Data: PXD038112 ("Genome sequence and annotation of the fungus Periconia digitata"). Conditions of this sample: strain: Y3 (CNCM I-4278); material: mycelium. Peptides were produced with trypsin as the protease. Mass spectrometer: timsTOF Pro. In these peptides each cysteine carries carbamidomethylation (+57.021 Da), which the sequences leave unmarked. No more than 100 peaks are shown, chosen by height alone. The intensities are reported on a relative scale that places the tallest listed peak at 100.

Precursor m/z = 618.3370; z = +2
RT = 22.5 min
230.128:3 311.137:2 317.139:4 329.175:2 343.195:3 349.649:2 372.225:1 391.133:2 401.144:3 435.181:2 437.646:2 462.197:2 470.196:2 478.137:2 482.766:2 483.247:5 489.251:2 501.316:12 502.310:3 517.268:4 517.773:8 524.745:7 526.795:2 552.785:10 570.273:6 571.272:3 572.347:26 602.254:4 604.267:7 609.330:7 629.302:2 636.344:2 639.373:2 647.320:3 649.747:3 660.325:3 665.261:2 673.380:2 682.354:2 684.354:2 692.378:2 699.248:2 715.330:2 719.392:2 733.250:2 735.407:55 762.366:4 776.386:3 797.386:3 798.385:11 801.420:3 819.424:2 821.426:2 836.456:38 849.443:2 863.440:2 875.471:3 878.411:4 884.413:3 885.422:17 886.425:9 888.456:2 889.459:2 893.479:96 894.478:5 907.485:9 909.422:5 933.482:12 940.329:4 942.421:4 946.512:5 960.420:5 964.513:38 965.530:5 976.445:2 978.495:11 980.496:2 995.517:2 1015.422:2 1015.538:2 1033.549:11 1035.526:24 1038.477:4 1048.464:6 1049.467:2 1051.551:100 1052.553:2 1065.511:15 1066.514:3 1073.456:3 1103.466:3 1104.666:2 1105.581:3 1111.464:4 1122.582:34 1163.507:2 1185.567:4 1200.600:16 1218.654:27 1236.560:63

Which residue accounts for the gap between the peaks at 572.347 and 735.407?
The residue mass of tyrosine (Y) is 163.063, which matches the gap of 163.060.

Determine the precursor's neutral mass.
The calculation (m/z − 1.00728) × 2 returns 1234.659 Da.

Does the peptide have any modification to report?
None to report.

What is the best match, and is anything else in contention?
IASAGTYANLVR - very high

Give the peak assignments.
343.195 is b4 | 482.766 is y9 2+ | 483.247 is b6-H2O | 501.316 is y4 | 517.268 is y10-H2O 2+ | 552.785 is y11-H2O 2+ | 572.347 is y5 | 609.330 is precursor-H2O 2+ | 735.407 is y6 | 819.424 is y7-NH3 | 836.456 is y7 | 875.471 is y8-H2O | 893.479 is y8 | 894.478 is y8 M+1 | 946.512 is y9-H2O | 964.513 is y9 | 1051.551 is y10 | 1052.553 is y10 M+1 | 1122.582 is y11

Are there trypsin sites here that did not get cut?
Missed sites: 0.

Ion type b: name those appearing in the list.
b4.